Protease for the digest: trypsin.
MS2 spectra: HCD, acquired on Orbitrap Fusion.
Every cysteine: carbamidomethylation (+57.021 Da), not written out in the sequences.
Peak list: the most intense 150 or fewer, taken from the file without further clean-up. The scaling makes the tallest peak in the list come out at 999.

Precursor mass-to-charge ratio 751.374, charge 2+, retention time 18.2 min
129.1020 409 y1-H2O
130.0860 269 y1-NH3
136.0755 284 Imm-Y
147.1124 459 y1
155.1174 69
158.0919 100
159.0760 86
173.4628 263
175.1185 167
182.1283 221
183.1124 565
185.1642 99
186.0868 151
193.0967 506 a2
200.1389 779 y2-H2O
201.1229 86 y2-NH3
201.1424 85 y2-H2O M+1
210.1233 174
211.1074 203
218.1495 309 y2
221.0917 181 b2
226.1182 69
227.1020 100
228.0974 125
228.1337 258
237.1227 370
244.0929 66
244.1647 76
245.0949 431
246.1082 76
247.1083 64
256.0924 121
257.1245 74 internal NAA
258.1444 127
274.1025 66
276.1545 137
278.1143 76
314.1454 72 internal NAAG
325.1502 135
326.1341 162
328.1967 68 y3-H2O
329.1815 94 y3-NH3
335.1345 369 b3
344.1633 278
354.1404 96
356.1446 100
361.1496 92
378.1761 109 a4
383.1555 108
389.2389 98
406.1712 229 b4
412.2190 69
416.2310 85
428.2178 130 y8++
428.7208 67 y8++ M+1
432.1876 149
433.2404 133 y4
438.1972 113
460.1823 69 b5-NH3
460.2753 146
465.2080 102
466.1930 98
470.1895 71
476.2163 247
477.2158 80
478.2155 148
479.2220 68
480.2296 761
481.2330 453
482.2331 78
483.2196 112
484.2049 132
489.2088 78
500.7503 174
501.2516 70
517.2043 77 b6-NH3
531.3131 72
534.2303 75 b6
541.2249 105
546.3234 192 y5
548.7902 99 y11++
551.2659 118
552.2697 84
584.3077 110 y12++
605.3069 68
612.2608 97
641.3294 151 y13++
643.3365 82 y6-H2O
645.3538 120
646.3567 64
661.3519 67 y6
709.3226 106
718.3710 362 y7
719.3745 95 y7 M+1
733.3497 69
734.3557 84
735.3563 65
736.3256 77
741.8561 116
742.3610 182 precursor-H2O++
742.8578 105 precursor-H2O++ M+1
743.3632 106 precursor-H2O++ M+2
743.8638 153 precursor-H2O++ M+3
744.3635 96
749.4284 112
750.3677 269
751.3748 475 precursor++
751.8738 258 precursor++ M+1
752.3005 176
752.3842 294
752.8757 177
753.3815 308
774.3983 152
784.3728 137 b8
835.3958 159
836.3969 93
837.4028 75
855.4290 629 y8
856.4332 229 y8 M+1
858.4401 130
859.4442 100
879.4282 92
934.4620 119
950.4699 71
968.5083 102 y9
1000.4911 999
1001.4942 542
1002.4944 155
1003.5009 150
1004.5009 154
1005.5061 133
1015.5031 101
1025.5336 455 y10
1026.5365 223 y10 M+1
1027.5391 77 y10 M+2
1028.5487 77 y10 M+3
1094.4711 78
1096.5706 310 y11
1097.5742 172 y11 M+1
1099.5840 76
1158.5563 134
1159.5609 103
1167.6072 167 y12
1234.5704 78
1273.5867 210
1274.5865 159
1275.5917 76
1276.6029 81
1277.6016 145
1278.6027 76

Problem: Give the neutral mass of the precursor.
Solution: 1500.733 Da, the result of (m/z minus 1.00728) times 2.

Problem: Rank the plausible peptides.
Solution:
1) GYNAAGIHGDLSQAK: 0.99

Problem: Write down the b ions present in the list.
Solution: b2, b3, b4, b6 and b8.

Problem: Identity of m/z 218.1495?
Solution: At m/z 218.1495 the ion is y2, which denotes the last 2 residues (AK), charge 1+.

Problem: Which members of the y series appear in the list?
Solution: y1, y2, y4, y5, y6, y7, y8, y9, y10, y11, y12 and y13.